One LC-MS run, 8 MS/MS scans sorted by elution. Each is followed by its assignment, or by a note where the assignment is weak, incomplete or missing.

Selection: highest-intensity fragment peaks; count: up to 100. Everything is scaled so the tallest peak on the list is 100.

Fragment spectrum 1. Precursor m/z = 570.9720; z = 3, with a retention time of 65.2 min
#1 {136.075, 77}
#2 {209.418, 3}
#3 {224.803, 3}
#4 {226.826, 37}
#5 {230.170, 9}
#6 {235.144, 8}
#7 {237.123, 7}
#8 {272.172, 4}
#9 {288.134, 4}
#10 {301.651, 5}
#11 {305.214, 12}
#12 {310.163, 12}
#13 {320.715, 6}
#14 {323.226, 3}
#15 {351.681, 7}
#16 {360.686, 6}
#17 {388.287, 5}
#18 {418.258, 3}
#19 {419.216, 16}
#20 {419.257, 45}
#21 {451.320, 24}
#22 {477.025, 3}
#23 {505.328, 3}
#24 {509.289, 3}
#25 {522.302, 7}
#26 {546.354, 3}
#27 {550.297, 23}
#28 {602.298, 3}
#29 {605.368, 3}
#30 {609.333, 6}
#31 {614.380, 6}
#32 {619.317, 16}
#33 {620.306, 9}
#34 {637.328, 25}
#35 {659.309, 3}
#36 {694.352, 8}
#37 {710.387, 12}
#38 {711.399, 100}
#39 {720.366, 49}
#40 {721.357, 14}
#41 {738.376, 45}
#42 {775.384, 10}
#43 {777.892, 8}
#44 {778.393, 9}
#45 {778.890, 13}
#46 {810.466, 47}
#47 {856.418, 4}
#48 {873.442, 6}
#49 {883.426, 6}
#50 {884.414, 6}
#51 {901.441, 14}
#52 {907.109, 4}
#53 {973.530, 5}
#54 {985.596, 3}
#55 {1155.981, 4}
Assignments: {"y3": 711.40, "Imm-Y": 136.08, "b4-H2O": 720.37, "y4": 810.47, "b4": 738.38, "b1": 419.26, "b3": 637.33, "y1": 451.32, "b2": 550.30, "b3-H2O": 619.32, "b4-NH3": 721.36, "b5": 901.44, "tag ion": 305.21, "b3-NH3": 620.31, "a2": 522.30, "y2": 614.38, "b5-H2O": 883.43, "a3": 609.33, "b5-NH3": 884.41, "a5": 873.44, "y5": 973.53}
Match: [TMTpro]-NMSTYVD[Dehydrated]YK[TMTpro]
Chance of being right: 90%
Calculated mass: 1709.8944 Da | Backbone bonds with an ion: 8 of 8 | Observed mass: 1709.894 Da

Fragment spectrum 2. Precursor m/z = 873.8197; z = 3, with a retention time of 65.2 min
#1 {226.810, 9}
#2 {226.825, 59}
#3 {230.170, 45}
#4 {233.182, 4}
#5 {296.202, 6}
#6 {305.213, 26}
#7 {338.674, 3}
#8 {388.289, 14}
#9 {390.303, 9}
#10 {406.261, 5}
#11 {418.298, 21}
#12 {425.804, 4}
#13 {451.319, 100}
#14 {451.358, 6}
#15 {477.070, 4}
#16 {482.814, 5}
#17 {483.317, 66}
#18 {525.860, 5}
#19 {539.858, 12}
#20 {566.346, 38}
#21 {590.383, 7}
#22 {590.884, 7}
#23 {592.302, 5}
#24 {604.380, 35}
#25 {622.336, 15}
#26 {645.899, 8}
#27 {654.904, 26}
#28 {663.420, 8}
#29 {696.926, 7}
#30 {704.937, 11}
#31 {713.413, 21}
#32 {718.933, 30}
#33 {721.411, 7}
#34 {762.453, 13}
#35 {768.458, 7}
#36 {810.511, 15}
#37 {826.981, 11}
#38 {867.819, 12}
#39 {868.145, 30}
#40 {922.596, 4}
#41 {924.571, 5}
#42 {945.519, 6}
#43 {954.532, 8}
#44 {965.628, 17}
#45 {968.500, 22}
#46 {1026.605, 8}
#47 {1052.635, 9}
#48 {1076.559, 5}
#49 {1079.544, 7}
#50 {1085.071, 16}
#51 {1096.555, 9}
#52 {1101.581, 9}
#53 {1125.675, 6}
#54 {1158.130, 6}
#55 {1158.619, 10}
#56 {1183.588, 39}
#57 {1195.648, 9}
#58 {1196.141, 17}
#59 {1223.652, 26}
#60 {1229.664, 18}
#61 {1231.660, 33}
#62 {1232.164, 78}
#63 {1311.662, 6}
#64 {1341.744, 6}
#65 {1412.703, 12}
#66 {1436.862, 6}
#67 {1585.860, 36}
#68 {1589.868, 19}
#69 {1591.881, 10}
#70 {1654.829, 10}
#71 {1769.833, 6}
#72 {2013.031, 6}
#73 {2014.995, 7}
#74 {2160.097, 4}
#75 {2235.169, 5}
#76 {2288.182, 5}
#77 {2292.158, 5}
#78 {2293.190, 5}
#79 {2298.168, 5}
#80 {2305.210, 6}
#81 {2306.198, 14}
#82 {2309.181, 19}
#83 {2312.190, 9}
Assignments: {"y1": 451.32, "b3^2": 483.32, "y8": 1183.59, "y2": 566.35, "b5^2": 604.38, "b7^2": 718.93, "p-NH3^3": 868.15, "b6^2": 654.90, "tag ion": 305.21, "y6": 968.50, "b1": 418.30, "y3": 713.41, "b3": 965.63, "b14^2": 1085.07, "b8^2": 762.45, "b4^2": 539.86, "y10": 1412.70, "p-H2O^3": 867.82, "y12": 1654.83, "y14^2": 1101.58, "y7": 1096.56, "a1": 390.30, "b6-H2O^2": 645.90, "y7-NH3": 1079.54, "b12-NH3^2": 945.52, "y9": 1311.66, "b7": 1436.86, "y13": 1769.83, "b14-NH3^2": 1076.56, "y8^2": 592.30, "b2^2": 425.80}
Match: [TMTpro]-LK[TMTpro]DLETQSQD[Dehydrated]GTFDK[TMTpro]
Chance of being right: 50%
Competing matches: [TMTpro]-LK[TMTpro]DLETQSQDGT[Dehydrated]FDK[TMTpro] (prob. 35%)
Observed mass: 2618.437 Da

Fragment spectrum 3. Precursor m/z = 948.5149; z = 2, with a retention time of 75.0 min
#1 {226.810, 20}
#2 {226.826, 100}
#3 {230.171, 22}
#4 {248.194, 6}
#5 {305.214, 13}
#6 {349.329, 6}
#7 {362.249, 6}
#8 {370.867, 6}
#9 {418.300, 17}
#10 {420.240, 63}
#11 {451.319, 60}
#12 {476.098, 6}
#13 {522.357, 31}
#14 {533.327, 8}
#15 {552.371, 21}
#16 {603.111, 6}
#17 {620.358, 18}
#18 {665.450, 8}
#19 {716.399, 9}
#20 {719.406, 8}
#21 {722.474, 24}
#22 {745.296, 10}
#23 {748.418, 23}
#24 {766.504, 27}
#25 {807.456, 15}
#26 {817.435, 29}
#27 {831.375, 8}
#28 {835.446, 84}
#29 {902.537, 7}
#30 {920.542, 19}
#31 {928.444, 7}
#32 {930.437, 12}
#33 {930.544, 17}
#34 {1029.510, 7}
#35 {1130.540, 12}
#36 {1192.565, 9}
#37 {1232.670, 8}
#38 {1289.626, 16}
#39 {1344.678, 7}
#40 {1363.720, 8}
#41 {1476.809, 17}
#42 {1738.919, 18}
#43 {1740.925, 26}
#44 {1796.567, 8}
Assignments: {"b1": 420.24, "y1": 451.32, "y4": 766.50, "y2": 552.37, "y10": 1476.81, "tag ion": 305.21, "b7": 1130.54, "b2": 533.33, "y8": 1232.67, "y9": 1363.72, "y3": 665.45, "b9": 1344.68}
Match: [TMTpro]-N[Deamidated]LMTSYDTLTK[TMTpro]
Chance of being right: 99%
Calculated mass: 1895.0207 Da | Backbone bonds with an ion: 7 of 10 | Observed mass: 1895.015 Da

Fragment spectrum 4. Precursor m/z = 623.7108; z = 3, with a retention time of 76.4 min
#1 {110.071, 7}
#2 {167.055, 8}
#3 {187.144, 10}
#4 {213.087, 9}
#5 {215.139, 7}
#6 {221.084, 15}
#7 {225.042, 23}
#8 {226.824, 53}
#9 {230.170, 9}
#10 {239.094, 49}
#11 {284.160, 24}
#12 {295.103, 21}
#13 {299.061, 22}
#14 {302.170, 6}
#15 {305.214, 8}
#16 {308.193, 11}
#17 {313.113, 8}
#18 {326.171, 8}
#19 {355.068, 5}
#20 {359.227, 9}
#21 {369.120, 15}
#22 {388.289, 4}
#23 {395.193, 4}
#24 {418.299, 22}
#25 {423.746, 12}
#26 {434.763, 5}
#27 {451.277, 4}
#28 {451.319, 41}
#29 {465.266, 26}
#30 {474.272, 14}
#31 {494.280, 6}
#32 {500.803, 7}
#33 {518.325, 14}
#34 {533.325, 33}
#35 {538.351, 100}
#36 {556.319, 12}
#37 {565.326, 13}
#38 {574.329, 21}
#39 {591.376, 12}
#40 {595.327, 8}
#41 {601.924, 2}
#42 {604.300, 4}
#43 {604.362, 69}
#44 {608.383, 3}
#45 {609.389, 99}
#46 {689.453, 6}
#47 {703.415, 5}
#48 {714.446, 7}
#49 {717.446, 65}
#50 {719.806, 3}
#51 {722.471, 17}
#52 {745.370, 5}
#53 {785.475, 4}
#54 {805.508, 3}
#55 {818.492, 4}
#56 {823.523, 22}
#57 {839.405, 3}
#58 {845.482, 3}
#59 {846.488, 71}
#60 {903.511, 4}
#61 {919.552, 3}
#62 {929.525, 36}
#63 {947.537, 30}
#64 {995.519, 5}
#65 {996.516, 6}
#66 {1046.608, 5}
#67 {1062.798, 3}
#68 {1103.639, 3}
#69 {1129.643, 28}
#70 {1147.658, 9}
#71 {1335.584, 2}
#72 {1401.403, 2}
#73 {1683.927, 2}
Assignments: {"y2": 538.35, "y3": 609.39, "b5": 846.49, "b3": 604.36, "b4": 717.45, "y1": 451.32, "b6-H2O": 929.53, "b2": 533.33, "b6": 947.54, "b8-H2O": 1129.64, "int(TVT-H2O)": 284.16, "b1": 418.30, "y5": 823.52, "y4": 722.47, "y3-H2O": 591.38, "int(TI-CO)": 187.14, "b8": 1147.66, "tag ion": 305.21, "int(TI)": 215.14, "int(TVT)": 302.17, "a4": 689.45, "b7": 1046.61, "a5": 818.49, "y5-H2O": 805.51}
Match: [TMTpro]-IN[Deamidated]ALETVTIASK[TMTpro]
Chance of being right: 99%
Calculated mass: 1868.1116 Da | Backbone bonds with an ion: 11 of 11 | Observed mass: 1868.111 Da

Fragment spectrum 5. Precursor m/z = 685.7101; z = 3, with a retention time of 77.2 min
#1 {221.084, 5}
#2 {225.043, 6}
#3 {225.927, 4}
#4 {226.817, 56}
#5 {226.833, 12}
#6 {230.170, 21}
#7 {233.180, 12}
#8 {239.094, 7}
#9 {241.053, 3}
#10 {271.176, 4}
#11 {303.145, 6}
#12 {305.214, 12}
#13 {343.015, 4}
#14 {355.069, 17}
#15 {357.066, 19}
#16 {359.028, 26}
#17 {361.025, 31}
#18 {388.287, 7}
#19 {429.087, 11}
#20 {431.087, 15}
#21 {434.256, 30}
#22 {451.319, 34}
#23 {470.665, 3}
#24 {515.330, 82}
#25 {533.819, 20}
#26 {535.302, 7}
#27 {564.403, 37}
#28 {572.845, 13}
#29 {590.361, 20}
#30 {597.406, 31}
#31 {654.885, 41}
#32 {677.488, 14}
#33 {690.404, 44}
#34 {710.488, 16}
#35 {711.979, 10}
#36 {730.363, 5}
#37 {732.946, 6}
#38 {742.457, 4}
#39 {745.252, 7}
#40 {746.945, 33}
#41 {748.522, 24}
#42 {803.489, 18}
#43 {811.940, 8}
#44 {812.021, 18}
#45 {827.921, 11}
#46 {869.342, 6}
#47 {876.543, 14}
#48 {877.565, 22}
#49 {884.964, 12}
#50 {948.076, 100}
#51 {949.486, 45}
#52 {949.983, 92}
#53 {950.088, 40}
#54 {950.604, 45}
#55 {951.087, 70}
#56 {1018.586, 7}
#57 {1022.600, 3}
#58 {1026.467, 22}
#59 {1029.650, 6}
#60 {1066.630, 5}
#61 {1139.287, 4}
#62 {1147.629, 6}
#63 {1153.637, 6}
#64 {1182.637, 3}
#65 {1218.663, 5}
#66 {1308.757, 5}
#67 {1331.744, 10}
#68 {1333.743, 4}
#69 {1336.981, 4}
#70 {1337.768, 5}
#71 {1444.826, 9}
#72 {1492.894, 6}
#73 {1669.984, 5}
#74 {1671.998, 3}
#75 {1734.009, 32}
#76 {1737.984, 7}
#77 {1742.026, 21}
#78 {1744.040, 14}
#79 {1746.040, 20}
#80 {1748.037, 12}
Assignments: {"y8^2": 515.33, "y5": 597.41, "b1": 434.26, "b6": 1026.47, "y6": 710.49, "y9^2": 572.85, "tag ion": 305.21, "b11^2": 827.92, "b2": 535.30, "y8": 1029.65, "y2-NH3": 271.18}
Match: [TMTpro]-Q[Deamidated]TFNDDYRIPVLIR
Chance of being right: 75%
Observed mass: 2054.108 Da

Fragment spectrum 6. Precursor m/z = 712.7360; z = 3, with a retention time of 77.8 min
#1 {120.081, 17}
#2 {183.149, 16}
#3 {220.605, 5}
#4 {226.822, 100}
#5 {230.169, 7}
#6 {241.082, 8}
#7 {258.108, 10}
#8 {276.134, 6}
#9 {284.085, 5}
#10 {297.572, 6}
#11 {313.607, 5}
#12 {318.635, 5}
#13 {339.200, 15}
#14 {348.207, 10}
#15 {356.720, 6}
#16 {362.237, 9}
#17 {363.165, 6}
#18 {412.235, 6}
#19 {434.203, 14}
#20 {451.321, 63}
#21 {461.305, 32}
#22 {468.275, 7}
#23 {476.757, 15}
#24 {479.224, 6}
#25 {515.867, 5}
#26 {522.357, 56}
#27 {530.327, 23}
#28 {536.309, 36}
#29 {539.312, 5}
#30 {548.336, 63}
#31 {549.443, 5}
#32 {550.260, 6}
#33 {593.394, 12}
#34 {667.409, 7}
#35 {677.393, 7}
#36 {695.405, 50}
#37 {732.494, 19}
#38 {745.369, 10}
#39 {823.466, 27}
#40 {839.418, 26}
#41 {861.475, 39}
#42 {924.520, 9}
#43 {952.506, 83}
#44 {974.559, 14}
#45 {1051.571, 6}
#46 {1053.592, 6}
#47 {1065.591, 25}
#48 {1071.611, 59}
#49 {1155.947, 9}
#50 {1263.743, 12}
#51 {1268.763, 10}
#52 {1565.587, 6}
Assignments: {"b6": 952.51, "y1": 451.32, "b3": 548.34, "y8": 1071.61, "y2": 522.36, "b4": 695.41, "y6": 861.48, "y8^2": 536.31, "b2": 461.31, "b5": 823.47, "b7": 1065.59, "b3-H2O": 530.33, "Imm-F": 120.08, "y7": 974.56, "y3": 593.39, "int(QE)": 258.11, "b1": 362.24, "a4": 667.41, "b4-H2O": 677.39, "int(SFQ)": 363.17, "int(FQ)": 276.13, "y8-H2O": 1053.59, "int(PID[Dehydrated]GNA)": 550.26, "int(PID[Dehydrated]GN)": 479.22}
Match: [TMTpro]-GVSFQELPID[Dehydrated]GNAAK[TMTpro]
Chance of being right: 85%
Calculated mass: 2135.1872 Da | Backbone bonds with an ion: 12 of 14 | Observed mass: 2135.186 Da

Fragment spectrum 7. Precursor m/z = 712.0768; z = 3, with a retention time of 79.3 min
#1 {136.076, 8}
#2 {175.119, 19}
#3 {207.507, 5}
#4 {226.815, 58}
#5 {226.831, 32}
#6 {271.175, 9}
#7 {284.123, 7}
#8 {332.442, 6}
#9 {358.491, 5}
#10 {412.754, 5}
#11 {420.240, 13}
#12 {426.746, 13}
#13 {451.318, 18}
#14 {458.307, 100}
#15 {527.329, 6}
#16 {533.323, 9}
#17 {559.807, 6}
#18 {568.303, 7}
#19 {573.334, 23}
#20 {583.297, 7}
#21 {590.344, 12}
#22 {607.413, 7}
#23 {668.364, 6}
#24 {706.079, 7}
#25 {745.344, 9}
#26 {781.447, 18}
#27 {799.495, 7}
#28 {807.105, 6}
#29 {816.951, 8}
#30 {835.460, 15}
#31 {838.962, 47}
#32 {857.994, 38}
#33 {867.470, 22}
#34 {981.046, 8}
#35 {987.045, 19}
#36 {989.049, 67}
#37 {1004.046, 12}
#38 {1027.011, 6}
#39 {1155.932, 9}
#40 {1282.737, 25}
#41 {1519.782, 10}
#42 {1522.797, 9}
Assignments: {"y4": 458.31, "b12^2": 838.96, "y15^2": 857.99, "y12": 1282.74, "y5": 573.33, "b13^2": 867.47, "y1": 175.12, "b11^2": 781.45, "b4-NH3": 835.46, "b1": 420.24, "b4^2": 426.75, "b2": 533.32, "y2-NH3": 271.18, "Imm-Y": 136.08, "y7": 799.50, "p-H2O^3": 706.08, "int(PGE)": 284.12, "b7^2": 568.30, "b9^2": 668.36}
Match: [TMTpro]-DLYRPGETVILN[Deamidated]GLLR
Chance of being right: 99%
Calculated mass: 2133.2118 Da | Backbone bonds with an ion: 9 of 15 | Observed mass: 2133.209 Da

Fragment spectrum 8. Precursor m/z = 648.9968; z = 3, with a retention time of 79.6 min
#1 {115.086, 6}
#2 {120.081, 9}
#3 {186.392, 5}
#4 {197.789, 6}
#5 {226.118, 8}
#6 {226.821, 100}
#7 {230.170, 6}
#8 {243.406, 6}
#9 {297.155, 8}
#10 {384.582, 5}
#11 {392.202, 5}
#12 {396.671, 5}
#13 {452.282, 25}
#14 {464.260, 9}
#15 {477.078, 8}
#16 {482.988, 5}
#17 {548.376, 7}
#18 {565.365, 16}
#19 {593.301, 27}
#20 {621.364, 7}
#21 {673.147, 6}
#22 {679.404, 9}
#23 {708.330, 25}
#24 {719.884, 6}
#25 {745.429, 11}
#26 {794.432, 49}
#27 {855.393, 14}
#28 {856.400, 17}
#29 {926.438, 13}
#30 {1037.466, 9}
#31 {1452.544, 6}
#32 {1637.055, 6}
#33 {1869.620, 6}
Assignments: {"b4": 794.43, "y5": 593.30, "b1": 452.28, "y6": 708.33, "b2": 565.37, "y7": 855.39, "y8": 926.44, "Imm-F": 120.08, "b3": 679.40, "y4": 464.26, "y9-NH3": 1037.47, "int(PQ)": 226.12, "y5^2": 297.16}
Match: [TMTpro]-FLNDPQAFN[Deamidated]EAFAR
Chance of being right: 99%
Calculated mass: 1943.9702 Da | Backbone bonds with an ion: 9 of 13 | Observed mass: 1943.969 Da

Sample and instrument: Enzyme: trypsin. The experiment used Orbitrap Fusion Lumos as its mass spectrometer.